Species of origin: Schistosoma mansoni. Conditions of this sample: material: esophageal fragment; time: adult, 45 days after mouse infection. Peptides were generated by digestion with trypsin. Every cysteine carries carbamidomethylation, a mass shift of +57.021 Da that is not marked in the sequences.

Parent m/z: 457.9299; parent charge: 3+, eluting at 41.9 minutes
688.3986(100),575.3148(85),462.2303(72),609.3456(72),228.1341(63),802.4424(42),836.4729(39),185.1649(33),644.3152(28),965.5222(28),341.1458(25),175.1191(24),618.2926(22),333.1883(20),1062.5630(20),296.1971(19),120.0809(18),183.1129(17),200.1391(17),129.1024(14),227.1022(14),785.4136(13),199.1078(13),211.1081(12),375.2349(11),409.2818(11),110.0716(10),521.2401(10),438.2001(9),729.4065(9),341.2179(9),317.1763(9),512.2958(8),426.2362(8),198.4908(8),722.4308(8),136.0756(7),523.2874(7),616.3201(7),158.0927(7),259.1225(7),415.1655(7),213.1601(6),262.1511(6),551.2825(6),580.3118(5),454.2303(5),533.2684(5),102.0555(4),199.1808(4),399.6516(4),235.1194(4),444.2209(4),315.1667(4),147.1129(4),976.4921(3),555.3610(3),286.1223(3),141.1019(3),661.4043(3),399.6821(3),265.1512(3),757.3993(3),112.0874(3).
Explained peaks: 175.1191 y1, 262.1511 y2, 375.2349 y3, 512.2958 y4, 609.3456 y5, 722.4308 y6, 836.4729 y7, 965.5222 y8, 1062.5630 y9, 580.3118 y10²⁺, 213.1601 b2, 158.0927 y1-NH3, 185.1649 a2, 341.1458 internal PEN, 438.2001 internal PPEN, 454.2303 internal PENL, 551.2825 internal PPENL, 102.0555 immonium E, 110.0716 immonium H, 112.0874 immonium R-NH3
Matches:
* VLPPENLPHLSR | 0.99
Modified residues: none
Precursor mass error: +0.6 ppm
Taxon: Schistosoma mansoni
Likely also present: RATEWLPGMEGK (3+), giving 147.1129 y1, 521.2401 y5, 618.2926 y6, 644.3152 b5, 757.3993 b6